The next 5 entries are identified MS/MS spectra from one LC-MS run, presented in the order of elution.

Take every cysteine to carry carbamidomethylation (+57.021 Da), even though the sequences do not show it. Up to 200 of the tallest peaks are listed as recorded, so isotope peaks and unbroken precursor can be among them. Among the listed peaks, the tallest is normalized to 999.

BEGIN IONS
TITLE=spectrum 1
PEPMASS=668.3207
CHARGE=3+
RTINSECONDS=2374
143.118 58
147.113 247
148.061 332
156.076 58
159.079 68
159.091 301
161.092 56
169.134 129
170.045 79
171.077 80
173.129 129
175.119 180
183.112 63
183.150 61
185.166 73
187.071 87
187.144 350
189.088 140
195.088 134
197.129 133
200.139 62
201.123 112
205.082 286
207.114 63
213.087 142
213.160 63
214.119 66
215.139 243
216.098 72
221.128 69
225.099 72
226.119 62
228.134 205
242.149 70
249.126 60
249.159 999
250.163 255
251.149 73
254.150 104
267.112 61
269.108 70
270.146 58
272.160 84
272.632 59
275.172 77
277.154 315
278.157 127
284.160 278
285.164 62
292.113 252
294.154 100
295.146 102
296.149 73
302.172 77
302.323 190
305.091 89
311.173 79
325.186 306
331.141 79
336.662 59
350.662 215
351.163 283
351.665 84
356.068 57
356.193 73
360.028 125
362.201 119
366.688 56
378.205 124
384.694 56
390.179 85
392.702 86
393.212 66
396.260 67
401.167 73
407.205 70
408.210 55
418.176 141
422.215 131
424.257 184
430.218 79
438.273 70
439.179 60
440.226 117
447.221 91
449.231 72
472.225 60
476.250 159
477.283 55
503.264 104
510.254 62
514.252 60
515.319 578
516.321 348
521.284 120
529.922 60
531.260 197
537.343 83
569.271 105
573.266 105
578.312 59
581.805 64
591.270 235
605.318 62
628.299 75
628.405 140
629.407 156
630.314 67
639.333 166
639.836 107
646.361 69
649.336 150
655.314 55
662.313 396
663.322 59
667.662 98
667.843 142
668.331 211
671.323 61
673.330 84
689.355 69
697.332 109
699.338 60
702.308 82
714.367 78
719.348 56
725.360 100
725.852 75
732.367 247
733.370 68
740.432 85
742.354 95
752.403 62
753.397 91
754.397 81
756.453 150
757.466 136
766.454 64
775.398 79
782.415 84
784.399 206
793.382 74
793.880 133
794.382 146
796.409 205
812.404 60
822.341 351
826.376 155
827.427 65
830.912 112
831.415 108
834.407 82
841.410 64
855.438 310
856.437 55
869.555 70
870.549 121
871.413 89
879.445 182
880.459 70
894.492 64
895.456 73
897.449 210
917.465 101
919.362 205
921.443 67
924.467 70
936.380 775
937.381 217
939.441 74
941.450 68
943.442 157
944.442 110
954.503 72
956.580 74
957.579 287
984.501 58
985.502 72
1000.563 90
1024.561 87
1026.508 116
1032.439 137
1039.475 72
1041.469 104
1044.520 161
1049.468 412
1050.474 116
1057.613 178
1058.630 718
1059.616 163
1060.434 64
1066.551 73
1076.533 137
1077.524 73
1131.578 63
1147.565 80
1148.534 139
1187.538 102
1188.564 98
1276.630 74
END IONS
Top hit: ISCGLPVGAVINCADNSGAK
Estimated probability: 90%
Runners-up: none in contention
Modifications: only the fixed ones | Matched intensity: 25% | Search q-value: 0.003
Interpreted peaks: 147.113 [y1 +K], 275.172 [y3 +GA], 362.201 [y4 +S], 476.250 [y5 +N], 591.270 [y6 +D], 662.313 [y7 +A], 822.341 [y8 +C], 936.380 [y9 +N], 1049.468 [y10 +I], 1148.534 [y11 +V], 201.123 [b2 +IS], 418.176 [b4 +CG], 531.260 [b5 +L], 784.399 [b8 +PVG], 855.438 [b9 +A], 954.503 [b10 +V], 200.139 [y2-H2O], 573.266 [y6-H2O], 919.362 [y9-NH3], 1032.439 [y10-NH3], 183.112 [b2-H2O], 173.129 [a2], 390.179 [a4], 503.264 [a5], 668.331 [parent^3+], 216.098 [int(SGA)], 228.134 [int(VGA)], 254.150 [int(PVG)], 305.091 [int(SCG)], 325.186 [int(PVGA)], 331.141 [int(CGL)], 424.257 [int(PVGAV)], 537.343 [int(PVGAVI)], 663.322 [y7 isotope], 856.437 [b9 isotope], 937.381 [y9 isotope], 1050.474 [y10 isotope]

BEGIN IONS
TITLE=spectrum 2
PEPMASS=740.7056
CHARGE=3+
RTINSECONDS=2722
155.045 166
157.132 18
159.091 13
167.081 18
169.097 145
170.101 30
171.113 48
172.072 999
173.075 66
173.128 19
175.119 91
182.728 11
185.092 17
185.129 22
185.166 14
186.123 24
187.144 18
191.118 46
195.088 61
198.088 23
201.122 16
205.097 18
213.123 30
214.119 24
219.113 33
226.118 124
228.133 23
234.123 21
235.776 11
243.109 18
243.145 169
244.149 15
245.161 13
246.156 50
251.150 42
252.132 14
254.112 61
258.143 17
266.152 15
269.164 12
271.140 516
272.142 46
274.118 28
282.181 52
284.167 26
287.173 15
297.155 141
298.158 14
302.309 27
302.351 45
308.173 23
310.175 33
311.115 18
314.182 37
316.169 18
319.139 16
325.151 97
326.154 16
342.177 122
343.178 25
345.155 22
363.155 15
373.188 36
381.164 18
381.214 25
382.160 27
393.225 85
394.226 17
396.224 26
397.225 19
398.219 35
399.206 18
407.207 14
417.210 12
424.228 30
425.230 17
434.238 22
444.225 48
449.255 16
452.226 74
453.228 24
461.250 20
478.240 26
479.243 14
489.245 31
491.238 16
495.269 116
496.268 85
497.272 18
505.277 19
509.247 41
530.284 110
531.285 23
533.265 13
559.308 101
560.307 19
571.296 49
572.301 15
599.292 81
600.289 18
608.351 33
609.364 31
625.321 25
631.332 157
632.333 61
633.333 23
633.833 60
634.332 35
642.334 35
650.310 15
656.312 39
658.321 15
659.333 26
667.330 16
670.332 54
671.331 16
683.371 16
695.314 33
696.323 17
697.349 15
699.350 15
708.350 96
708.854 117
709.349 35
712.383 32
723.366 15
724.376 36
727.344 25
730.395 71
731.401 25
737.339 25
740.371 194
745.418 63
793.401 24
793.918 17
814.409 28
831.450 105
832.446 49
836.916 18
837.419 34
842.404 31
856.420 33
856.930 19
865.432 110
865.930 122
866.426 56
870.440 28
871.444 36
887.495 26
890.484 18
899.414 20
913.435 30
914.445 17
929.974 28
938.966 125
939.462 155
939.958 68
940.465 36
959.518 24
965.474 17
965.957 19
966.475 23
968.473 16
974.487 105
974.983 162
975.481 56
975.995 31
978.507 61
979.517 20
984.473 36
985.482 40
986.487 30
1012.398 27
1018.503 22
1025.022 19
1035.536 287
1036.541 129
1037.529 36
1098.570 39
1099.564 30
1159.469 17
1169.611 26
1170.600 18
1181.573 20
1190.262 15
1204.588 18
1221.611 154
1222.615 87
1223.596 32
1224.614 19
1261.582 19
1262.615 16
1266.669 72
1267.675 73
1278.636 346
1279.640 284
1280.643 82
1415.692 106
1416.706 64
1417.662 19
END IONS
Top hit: GNVAFGSGLHGWGFTVTHFAR at M+2
Estimated probability: 99%
Runners-up: none in contention
Modifications: none | Matched intensity: 63% | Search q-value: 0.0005
Interpreted peaks: 175.119 [y1 +R], 246.156 [y2 +A], 393.225 [y3 +F], 530.284 [y4 +H], 631.332 [y5 +T], 316.169 [y5^2+], 730.395 [y6 +V], 831.450 [y7 +T], 978.507 [y8 +F], 1035.536 [y9 +G], 1221.611 [y10 +W], 1278.636 [y11 +G], 1415.692 [y12 +H], 708.350 [y12^2+], 793.401 [y14^2+ +GL], 836.916 [y15^2+ +S], 865.432 [y16^2+ +G], 938.966 [y17^2+ +F], 974.487 [y18^2+ +A], 172.072 [b2 +GN], 271.140 [b3 +V], 342.177 [b4 +A], 489.245 [b5 +F], 913.435 [b18^2+], 712.383 [y6-H2O], 814.409 [y7-NH3], 1018.503 [y9-NH3], 1204.588 [y10-NH3], 699.350 [y12-H2O^2+], 856.420 [y16-H2O^2+], 965.474 [y18-H2O^2+], 965.957 [y18-NH3^2+], 155.045 [b2-NH3], 254.112 [b3-NH3], 325.151 [b4-NH3], 243.145 [a3], 314.182 [a4], 461.250 [a5], 171.113 [int(VA)], 173.128 [int(TV-CO)], 186.123 [int(NV-CO)], 191.118 [int(AF-CO)], 195.088 [int(HG)], 201.122 [int(TV)], 205.097 [int(FG)], 214.119 [int(NV)], 219.113 [int(AF)], 251.150 [int(LH)], 258.143 [int(SGL)], 308.173 [int(GLH)], 381.164 [int(HGW)], 159.091 [imm W], 173.075 [b2 isotope], 244.149 [a3 isotope], 272.142 [b3 isotope], 326.154 [b4-NH3 isotope], 343.178 [b4 isotope], 394.226 [y3 isotope], 531.285 [y4 isotope], 632.333 [y5 isotope], 633.333 [y5 2nd isotope], 708.854 [y12^2+ isotope], 731.401 [y6 isotope], 832.446 [y7 isotope], 837.419 [y15^2+ isotope], 865.930 [y16^2+ isotope], 866.426 [y16^2+ 2nd isotope], 939.462 [y17^2+ isotope], 939.958 [y17^2+ 2nd isotope], 940.465 [y17^2+ 3rd isotope], 974.983 [y18^2+ isotope], 975.481 [y18^2+ 2nd isotope], 979.517 [y8 isotope], 1036.541 [y9 isotope], 1222.615 [y10 isotope], 1279.640 [y11 isotope], 1280.643 [y11 2nd isotope], 1416.706 [y12 isotope]

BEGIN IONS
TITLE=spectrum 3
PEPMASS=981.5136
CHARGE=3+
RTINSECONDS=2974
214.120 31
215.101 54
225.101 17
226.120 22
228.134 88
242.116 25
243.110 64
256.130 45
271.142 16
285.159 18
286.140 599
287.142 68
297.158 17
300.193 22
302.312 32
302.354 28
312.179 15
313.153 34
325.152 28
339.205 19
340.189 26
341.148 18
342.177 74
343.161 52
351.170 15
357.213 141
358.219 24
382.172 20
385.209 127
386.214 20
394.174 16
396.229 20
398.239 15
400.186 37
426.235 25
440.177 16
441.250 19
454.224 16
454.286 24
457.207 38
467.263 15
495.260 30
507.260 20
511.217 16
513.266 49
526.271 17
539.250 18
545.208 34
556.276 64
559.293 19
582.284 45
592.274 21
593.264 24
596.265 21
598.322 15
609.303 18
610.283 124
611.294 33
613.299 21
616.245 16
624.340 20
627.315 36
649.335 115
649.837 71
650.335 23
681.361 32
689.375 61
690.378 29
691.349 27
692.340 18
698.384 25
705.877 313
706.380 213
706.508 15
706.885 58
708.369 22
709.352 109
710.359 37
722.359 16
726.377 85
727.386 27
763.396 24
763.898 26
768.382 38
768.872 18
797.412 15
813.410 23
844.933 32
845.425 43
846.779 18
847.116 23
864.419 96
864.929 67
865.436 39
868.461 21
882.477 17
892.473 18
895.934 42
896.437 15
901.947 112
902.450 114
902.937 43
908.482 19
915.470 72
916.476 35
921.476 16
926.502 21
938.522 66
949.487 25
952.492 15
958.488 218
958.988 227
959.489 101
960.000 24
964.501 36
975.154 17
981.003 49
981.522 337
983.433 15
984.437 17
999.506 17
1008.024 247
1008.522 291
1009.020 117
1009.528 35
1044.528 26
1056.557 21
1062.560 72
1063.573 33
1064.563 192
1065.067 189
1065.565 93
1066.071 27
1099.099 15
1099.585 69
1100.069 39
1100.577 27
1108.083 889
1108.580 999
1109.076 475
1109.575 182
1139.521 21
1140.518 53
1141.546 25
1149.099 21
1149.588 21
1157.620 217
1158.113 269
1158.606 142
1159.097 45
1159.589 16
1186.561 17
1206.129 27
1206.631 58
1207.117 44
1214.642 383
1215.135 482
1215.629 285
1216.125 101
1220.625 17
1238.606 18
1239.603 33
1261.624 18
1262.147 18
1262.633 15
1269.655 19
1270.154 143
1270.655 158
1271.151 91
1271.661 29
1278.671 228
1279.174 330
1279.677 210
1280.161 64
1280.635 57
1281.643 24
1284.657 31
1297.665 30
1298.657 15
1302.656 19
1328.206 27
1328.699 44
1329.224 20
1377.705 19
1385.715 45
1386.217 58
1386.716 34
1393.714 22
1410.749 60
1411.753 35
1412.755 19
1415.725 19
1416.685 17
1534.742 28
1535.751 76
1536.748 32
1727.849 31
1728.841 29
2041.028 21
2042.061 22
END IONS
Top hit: GIDVQNVSLVINYDIPREPETYLHR at M+2
Estimated probability: 99%
Runners-up: none in contention
Modifications: none | Matched intensity: 78% | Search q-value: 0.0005
Interpreted peaks: 312.179 [y2 +HR], 689.375 [y5 +TYL], 915.470 [y7 +PE], 1044.528 [y8 +E], 1297.665 [y10 +PR], 649.335 [y10^2+], 1410.749 [y11 +I], 705.877 [y11^2+], 763.396 [y12^2+ +D], 844.933 [y13^2+ +Y], 901.947 [y14^2+ +N], 958.488 [y15^2+ +I], 1008.024 [y16^2+ +V], 1064.563 [y17^2+ +L], 1108.083 [y18^2+ +S], 1157.620 [y19^2+ +V], 1214.642 [y20^2+ +N], 1278.671 [y21^2+ +Q], 1328.206 [y22^2+ +V], 1385.715 [y23^2+ +D], 286.140 [b3 +GID], 385.209 [b4 +V], 513.266 [b5 +Q], 627.315 [b6 +N], 726.377 [b7 +V], 813.410 [b8 +S], 926.502 [b9 +L], 1280.635 [y10-NH3], 1393.714 [y11-NH3], 949.487 [y15-H2O^2+], 999.506 [y16-NH3^2+], 1099.585 [y18-NH3^2+], 1149.099 [y19-NH3^2+], 1206.129 [y20-NH3^2+], 1269.655 [y21-H2O^2+], 1270.154 [y21-NH3^2+], 495.260 [b5-H2O], 609.303 [b6-H2O], 610.283 [b6-NH3], 708.369 [b7-H2O], 709.352 [b7-NH3], 908.482 [b9-H2O], 357.213 [a4], 698.384 [a7], 214.120 [int(NV)], 215.101 [int(DV)], 228.134 [int(VQ)], 243.110 [int(QN)], 300.193 [int(VSL)], 342.177 [int(VQN)], 343.161 [int(DVQ)], 457.207 [int(DVQN)], 287.142 [b3 isotope], 358.219 [a4 isotope], 386.214 [b4 isotope], 649.837 [y10^2+ isotope], 650.335 [y10^2+ 2nd isotope], 690.378 [y5 isotope], 706.380 [y11^2+ isotope], 706.885 [y11^2+ 2nd isotope], 710.359 [b7-NH3 isotope], 727.386 [b7 isotope], 763.898 [y12^2+ isotope], 902.450 [y14^2+ isotope], 916.476 [y7 isotope], 958.988 [y15^2+ isotope], 959.489 [y15^2+ 2nd isotope], 1008.522 [y16^2+ isotope], 1009.020 [y16^2+ 2nd isotope], 1009.528 [y16^2+ 3rd isotope], 1065.067 [y17^2+ isotope], 1065.565 [y17^2+ 2nd isotope], 1066.071 [y17^2+ 3rd isotope], 1108.580 [y18^2+ isotope], 1109.076 [y18^2+ 2nd isotope], 1109.575 [y18^2+ 3rd isotope], 1158.113 [y19^2+ isotope], 1158.606 [y19^2+ 2nd isotope], 1206.631 [y20-NH3^2+ isotope], 1215.135 [y20^2+ isotope], 1215.629 [y20^2+ 2nd isotope], 1216.125 [y20^2+ 3rd isotope], 1270.655 [y21-NH3^2+ isotope], 1271.151 [y21-NH3^2+ 2nd isotope], 1271.661 [y21-NH3^2+ 3rd isotope], 1279.174 [y21^2+ isotope], 1279.677 [y21^2+ 2nd isotope], 1281.643 [y10-NH3 isotope], 1328.699 [y22^2+ isotope], 1386.217 [y23^2+ isotope], 1386.716 [y23^2+ 2nd isotope], 1411.753 [y11 isotope], 1412.755 [y11 2nd isotope]

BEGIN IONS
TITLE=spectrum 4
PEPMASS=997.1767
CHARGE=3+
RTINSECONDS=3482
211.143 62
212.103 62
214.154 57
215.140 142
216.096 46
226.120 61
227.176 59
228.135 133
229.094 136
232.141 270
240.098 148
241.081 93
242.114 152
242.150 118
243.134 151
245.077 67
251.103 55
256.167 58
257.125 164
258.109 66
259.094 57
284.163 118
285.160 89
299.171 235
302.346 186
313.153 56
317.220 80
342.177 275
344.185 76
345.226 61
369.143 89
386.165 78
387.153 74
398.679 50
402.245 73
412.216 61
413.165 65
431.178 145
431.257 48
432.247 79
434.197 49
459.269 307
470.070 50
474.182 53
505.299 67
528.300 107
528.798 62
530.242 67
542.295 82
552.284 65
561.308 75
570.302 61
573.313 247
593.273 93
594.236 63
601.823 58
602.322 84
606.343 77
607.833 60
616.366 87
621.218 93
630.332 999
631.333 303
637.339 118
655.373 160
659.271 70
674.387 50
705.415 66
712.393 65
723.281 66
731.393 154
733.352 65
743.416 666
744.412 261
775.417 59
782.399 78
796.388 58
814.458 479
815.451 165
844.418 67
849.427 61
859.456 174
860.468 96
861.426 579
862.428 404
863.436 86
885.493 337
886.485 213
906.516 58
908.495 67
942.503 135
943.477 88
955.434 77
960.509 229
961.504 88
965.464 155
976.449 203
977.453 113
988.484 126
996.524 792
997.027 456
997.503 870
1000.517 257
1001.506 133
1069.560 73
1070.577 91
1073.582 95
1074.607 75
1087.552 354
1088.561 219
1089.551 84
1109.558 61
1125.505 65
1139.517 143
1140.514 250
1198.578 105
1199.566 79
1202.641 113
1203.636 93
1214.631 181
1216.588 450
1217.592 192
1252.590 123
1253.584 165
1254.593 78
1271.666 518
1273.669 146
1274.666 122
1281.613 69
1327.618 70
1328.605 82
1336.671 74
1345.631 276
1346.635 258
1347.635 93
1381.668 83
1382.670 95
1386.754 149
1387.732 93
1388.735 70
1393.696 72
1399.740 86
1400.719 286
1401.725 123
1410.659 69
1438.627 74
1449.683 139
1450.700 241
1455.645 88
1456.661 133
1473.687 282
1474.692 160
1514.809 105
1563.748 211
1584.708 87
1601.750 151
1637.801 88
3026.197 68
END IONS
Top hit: NALKDLGFTIEALQQEESDAALGNGGLGR at M+2
Estimated probability: 99%
Runners-up: none in contention
Modifications: none | Matched intensity: 51% | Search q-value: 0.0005
Interpreted peaks: 232.141 [y2 +GR], 345.226 [y3 +L], 402.245 [y4 +G], 459.269 [y5 +G], 573.313 [y6 +N], 630.332 [y7 +G], 743.416 [y8 +L], 814.458 [y9 +A], 885.493 [y10 +A], 1000.517 [y11 +D], 1087.552 [y12 +S], 1216.588 [y13 +E], 1345.631 [y14 +E], 1473.687 [y15 +Q], 1601.750 [y16 +Q], 299.171 [b3 +NAL], 542.295 [b5 +KD], 655.373 [b6 +L], 712.393 [b7 +G], 859.456 [b8 +F], 960.509 [b9 +T], 1073.582 [b10 +I], 1202.641 [b11 +E], 601.823 [b11^2+], 1273.669 [b12 +A], 637.339 [b12^2+], 1386.754 [b13 +L], 1514.809 [b14 +Q], 1069.560 [y12-H2O], 1198.578 [y13-H2O], 1199.566 [y13-NH3], 1327.618 [y14-H2O], 1328.605 [y14-NH3], 1456.661 [y15-NH3], 1584.708 [y16-NH3], 1214.631 [y24-H2O^2+], 1336.671 [y26-NH3^2+], 942.503 [b9-H2O], 943.477 [b9-NH3], 528.300 [b10-H2O^2+], 214.154 [int(LQ-CO)], 215.140 [int(TI)], 228.135 [int(GGL)], 229.094 [int(GNG)], 240.098 [int(QE-H2O)], 241.081 [int(EE-H2O)], 242.150 [int(LQ)], 243.134 [int(IE)], 256.167 [int(AAL)], 257.125 [int(QQ)], 258.109 [int(QE)], 259.094 [int(EE)], 342.177 [int(LGNG)], 369.143 [int(QEE-H2O)], 386.165 [int(QQE)], 387.153 [int(QEE)], 474.182 [int(QEES)], 528.798 [b10-H2O^2+ isotope], 602.322 [b11^2+ isotope], 631.333 [y7 isotope], 744.412 [y8 isotope], 1088.561 [y12 isotope], 1203.636 [b11 isotope], 1217.592 [y13 isotope], 1274.666 [b12 isotope], 1346.635 [y14 isotope], 1347.635 [y14 2nd isotope], 1474.692 [y15 isotope]

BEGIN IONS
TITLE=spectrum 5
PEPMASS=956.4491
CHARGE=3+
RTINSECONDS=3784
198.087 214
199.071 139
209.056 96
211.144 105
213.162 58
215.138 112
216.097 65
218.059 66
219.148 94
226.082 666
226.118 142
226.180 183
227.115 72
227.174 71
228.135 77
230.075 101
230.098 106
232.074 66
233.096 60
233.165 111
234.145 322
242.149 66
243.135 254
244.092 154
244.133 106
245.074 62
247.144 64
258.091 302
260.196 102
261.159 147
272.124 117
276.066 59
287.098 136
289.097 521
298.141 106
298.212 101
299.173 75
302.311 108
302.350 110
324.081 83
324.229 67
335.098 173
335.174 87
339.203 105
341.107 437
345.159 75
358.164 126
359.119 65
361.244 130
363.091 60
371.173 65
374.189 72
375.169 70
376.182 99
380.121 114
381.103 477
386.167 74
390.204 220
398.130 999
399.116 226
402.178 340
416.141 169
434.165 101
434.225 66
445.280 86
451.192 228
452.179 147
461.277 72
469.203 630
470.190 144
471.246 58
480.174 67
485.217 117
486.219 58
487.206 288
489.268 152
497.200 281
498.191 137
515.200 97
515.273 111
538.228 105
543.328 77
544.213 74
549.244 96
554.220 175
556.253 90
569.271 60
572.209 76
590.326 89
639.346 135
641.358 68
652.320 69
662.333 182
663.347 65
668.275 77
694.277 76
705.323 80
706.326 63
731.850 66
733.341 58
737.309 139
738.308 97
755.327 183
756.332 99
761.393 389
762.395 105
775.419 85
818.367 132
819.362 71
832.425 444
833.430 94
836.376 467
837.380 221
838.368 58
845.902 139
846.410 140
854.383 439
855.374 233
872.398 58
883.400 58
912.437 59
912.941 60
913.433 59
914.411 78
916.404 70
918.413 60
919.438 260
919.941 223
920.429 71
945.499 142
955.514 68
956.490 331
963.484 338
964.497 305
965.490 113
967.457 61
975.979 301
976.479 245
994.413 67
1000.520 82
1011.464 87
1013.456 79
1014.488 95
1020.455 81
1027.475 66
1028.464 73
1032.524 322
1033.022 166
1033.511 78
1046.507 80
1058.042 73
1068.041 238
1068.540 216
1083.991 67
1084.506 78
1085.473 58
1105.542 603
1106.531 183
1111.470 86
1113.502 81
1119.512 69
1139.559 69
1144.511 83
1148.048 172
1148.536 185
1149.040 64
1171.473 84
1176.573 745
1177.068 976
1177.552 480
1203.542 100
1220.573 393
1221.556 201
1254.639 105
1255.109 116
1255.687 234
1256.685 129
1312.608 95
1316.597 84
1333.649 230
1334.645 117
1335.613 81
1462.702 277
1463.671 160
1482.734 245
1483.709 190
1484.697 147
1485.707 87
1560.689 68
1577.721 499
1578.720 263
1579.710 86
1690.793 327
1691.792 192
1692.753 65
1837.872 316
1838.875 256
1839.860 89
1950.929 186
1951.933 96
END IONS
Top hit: ENDGVGCAILFIDEIDCIAGNRAESK at M+1
Estimated probability: 99%
Runners-up: none in contention
Modifications: only the fixed ones | Matched intensity: 50% | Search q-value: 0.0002
Interpreted peaks: 234.145 [y2 +SK], 434.225 [y4 +AE], 590.326 [y5 +R], 761.393 [y7 +GN], 832.425 [y8 +A], 945.499 [y9 +I], 1105.542 [y10 +C], 1220.573 [y11 +D], 1333.649 [y12 +I], 1462.702 [y13 +E], 731.850 [y13^2+], 1577.721 [y14 +D], 1690.793 [y15 +I], 845.902 [y15^2+], 1837.872 [y16 +F], 919.438 [y16^2+], 1950.929 [y17 +L], 975.979 [y17^2+], 1032.524 [y18^2+ +I], 1068.041 [y19^2+ +A], 1148.048 [y20^2+ +C], 1176.573 [y21^2+ +G], 244.092 [b2 +EN], 359.119 [b3 +D], 416.141 [b4 +G], 515.200 [b5 +V], 1203.542 [y11-NH3], 1560.689 [y14-NH3], 967.457 [y17-NH3^2+], 1139.559 [y20-NH3^2+], 226.082 [b2-H2O], 341.107 [b3-H2O], 398.130 [b4-H2O], 399.116 [b4-NH3], 497.200 [b5-H2O], 498.191 [b5-NH3], 554.220 [b6-H2O], 1011.464 [b10-H2O], 216.097 [a2], 215.138 [int(EI-CO)], 218.059 [int(GC)], 227.174 [int(IL)], 230.075 [int(ND)], 232.074 [int(CA)], 233.165 [int(LF-CO)], 242.149 [int(IAG)], 243.135 [int(EI)], 261.159 [int(LF)], 272.124 [int(DGV)], 276.066 [int(DC)], 287.098 [int(NDG)], 289.097 [int(GCA)], 298.212 [int(AIL)], 345.159 [int(CAI)], 386.167 [int(NDGV)], 402.178 [int(GCAI)], 445.280 [int(AILF)], 471.246 [int(IDEI)], 489.268 [int(LFID)], 762.395 [y7 isotope], 833.430 [y8 isotope], 846.410 [y15^2+ isotope], 919.941 [y16^2+ isotope], 976.479 [y17^2+ isotope], 1033.022 [y18^2+ isotope], 1068.540 [y19^2+ isotope], 1177.068 [y21^2+ isotope], 1334.645 [y12 isotope], 1578.720 [y14 isotope], 1579.710 [y14 2nd isotope], 1691.792 [y15 isotope], 1838.875 [y16 isotope], 1951.933 [y17 isotope]

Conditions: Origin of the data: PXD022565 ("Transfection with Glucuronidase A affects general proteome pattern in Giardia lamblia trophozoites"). The material is from Giardia duodenalis assemblage B. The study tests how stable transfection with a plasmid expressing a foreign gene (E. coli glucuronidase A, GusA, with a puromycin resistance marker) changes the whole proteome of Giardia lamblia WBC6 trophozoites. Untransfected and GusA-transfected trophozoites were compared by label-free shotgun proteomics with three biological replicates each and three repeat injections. Recorded for this sample: strain: WBC6; material: trophozoites; genotype: wild type (untransfected); medium: modified TYI-S-33. enzyme=trypsin. Fragmentation by HCD; spectra measured on Q Exactive HF.